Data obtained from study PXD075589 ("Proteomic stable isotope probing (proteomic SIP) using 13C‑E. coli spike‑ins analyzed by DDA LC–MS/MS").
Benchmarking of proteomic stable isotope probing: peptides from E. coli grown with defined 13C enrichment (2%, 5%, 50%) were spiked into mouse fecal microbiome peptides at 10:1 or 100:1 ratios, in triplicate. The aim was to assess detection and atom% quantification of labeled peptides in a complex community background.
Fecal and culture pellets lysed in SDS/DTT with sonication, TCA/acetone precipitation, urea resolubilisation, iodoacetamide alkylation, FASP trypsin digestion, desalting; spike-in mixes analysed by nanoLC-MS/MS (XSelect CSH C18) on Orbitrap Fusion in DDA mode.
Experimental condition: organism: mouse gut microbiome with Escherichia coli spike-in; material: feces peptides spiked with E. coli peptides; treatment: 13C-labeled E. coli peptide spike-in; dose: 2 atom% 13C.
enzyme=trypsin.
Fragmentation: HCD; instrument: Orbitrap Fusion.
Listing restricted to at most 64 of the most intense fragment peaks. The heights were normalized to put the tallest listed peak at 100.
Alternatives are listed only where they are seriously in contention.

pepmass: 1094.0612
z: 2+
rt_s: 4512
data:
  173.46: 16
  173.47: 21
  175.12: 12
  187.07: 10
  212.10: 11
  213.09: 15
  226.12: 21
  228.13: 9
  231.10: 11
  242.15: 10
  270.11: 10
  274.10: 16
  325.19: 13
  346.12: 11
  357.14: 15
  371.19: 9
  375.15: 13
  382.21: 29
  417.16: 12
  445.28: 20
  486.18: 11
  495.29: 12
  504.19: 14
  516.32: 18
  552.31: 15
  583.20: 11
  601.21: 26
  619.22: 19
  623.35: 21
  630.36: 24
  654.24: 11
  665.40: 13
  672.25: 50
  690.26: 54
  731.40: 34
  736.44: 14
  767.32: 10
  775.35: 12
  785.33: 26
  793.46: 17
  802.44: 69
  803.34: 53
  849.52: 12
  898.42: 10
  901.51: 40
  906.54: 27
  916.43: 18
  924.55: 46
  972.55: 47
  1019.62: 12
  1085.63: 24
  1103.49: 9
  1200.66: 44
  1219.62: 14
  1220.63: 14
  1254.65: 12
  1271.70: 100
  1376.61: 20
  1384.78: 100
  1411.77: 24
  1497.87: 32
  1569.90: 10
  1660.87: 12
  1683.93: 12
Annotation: 187.07 internal-GE; 213.09 internal-ET-H2O; 231.10 internal-ET; 242.15 internal-QI; 274.10 b3; 346.12 internal-TED; 357.14 b4-H2O; 371.19 internal-ADIA; 375.15 b4; 417.16 internal-GETE; 445.28 y4; 486.18 b5-H2O; 504.19 b5; 516.32 y5; 601.21 b6-H2O; 619.22 b6; 630.36 y6; 672.25 b7-H2O; 690.26 b7; 731.40 y7; 775.35 a8; 785.33 b8-H2O; 802.44 y8; 803.34 b8; 898.42 b9-H2O; 901.51 y9; 916.43 b9; 972.55 y10; 1085.63 y11; 1200.66 y12; 1271.70 y13; 1384.78 y14; 1497.87 y15; 1683.93 y17
Assignment: SGETEDALIADIAVATNAGQIK
Confidence: 75%
Precursor neutral mass: 2186.108 Da